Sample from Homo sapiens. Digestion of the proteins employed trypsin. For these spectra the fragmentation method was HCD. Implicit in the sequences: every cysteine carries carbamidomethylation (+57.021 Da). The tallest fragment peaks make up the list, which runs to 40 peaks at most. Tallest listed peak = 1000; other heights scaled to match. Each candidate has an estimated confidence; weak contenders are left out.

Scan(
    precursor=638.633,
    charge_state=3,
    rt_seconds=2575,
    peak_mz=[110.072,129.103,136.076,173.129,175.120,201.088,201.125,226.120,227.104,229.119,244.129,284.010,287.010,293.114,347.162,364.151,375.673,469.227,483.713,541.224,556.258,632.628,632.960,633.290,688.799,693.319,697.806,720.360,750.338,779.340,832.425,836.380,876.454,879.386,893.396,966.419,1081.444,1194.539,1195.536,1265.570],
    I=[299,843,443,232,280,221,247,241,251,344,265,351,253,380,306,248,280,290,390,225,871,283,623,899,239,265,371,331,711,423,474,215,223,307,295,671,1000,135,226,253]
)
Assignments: y1 at 175.120; y3 at 469.227; y4 at 556.258; y5 at 693.319; y5²⁺ at 347.162; y6 at 750.338; y6²⁺ at 375.673; y7 at 879.386; y8 at 966.419; y8²⁺ at 483.713; y9 at 1081.444; y9²⁺ at 541.224; y10 at 1194.539; y11 at 1265.570; y11²⁺ at 633.290; y12²⁺ at 697.806; y13²⁺ at 779.340; y15²⁺ at 893.396; b2 at 244.129; b6 at 720.360; y12-H2O²⁺ at 688.799; b2-H2O at 226.120; b2-NH3 at 227.104; p-H2O³⁺ at 632.628; p-NH3³⁺ at 632.960; internal EA at 201.088; internal DL-CO at 201.125; internal DL at 229.119; internal YE at 293.114; internal YEA at 364.151; immonium H at 110.072; immonium Y at 136.076
Best candidate: KDLYEAIDSEGHSYMR
Confidence: confident, 99%
Next best: none in contention
Formula: C82H124N22O29S
Organism: Homo sapiens